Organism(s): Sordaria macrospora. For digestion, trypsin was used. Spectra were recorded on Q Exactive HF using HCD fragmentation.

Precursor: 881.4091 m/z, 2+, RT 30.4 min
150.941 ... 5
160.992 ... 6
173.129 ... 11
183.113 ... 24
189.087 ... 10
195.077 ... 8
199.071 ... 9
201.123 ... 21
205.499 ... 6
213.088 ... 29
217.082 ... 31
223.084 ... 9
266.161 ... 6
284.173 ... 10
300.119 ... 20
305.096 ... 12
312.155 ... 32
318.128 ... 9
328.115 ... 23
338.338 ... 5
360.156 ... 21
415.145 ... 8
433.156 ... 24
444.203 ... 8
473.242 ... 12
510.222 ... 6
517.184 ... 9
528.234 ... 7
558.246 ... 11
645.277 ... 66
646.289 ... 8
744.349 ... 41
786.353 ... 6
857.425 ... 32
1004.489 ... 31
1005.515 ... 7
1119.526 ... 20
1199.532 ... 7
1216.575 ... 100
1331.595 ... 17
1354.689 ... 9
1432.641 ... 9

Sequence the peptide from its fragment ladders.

Given a precursor m/z of 881.4091 and a charge of 2+, the neutral mass equals 1760.804 Da.

The y ladder begins at 19.018 (water plus a proton) and is read from the C-terminus:
y2 284.173: +265.155 = a gap consistent with H + K
y3 444.203: +160.030 = C(+57.02)
y4 558.246: +114.043 = N
y5 645.277: +87.031 = S
y6 744.349: +99.072 = V
y7 857.425: +113.076 = L/I
y8 1004.489: +147.064 = F
y9 1119.526: +115.037 = D
y10 1216.575: +97.049 = P
y11 1331.595: +115.020 = D
y12 1432.641: +101.046 = T
From: last y ion; to: whole peptide (MH+); difference: 329.17 = a gap that this step does not resolve

What the steps support is [329.17 Da]TDPDFLVSNC[+57.0215][265.155 Da]; they leave the rest open. Read L as L or I.

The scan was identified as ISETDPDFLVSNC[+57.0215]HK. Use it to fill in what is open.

ISE accounts for the 329.17 gap (calc. 329.159).
HK accounts for the 265.155 gap (calc. 265.154).
The whole peptide comes to 1760.804 Da, against 1760.804 measured.

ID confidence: 99%
Annotation: a2 173.13, b2-18 183.11, internal-SE-28 189.09, internal-SE-18 199.07, b2 201.12, internal-DP 213.09, internal-SE 217.08, y2-18 266.16, y2 284.17, internal-SET-18 300.12, b3-18 312.16, internal-SET 318.13, internal-DPD 328.12, internal-PDF 360.16, internal-SETD 433.16, y3 444.20, internal-PDFL 473.24, b5-18 528.23, y4 558.25, y5 645.28, y6 744.35, y7 857.43, y8 1004.49, y9 1119.53, y10-17 1199.53, y10 1216.58, y11 1331.60, y12 1432.64